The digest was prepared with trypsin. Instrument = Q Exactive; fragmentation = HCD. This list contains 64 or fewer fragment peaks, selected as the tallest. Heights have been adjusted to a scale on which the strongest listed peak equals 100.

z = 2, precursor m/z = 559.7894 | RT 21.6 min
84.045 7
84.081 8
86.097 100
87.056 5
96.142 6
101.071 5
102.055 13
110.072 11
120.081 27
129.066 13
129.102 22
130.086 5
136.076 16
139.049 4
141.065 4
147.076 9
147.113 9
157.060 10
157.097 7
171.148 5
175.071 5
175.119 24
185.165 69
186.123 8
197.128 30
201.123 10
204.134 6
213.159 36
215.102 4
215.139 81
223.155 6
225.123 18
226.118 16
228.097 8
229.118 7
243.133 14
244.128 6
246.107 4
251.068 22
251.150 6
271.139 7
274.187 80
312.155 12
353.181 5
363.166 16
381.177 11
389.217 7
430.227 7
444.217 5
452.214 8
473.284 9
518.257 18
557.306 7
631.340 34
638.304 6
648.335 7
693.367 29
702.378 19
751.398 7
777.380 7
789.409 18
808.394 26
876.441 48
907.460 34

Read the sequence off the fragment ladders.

With m/z 559.7894 and charge 2+, the precursor has a neutral mass of 1117.564 Da.

y ions in order from the C-terminus, measured from water plus a proton (19.018):
y1 175.119: +156.101 = R
y2 274.187: +99.068 = V
y3 389.217: +115.030 = D
y4 518.257: +129.040 = E
y5 631.340: +113.083 = L/I
y6 702.378: +71.038 = A
y7 789.409: +87.031 = S
y8 876.441: +87.032 = S
Last y ion to whole peptide (MH+): 242.13 = perhaps E + L/I, or K + N (order unknown)

The steps fix <gap 242.13>SSALEDVR, where a mass stands for residues that they leave open. Leu and Ile weigh the same, so both are written L.

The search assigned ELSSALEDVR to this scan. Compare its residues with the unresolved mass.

242.13: EL, 242.127 by calculation
Whole peptide: calculated 1117.562 Da, measured 1117.564.

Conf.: confident
Ion assignments: 84.045 = imm E-H2O; 86.097 = imm L/I; 102.055 = a1; 147.076 = internal SS-CO; 157.060 = internal SS-H2O; 175.071 = internal SS; 175.119 = y1; 201.123 = internal LS; 215.102 = internal DV; 215.139 = a2; 225.123 = b2-H2O; 228.097 = internal SSA-H2O; 243.133 = b2; 246.107 = internal SSA; 274.187 = y2; 312.155 = b3-H2O; 389.217 = y3; 518.257 = y4; 631.340 = y5; 702.378 = y6; 789.409 = y7; 876.441 = y8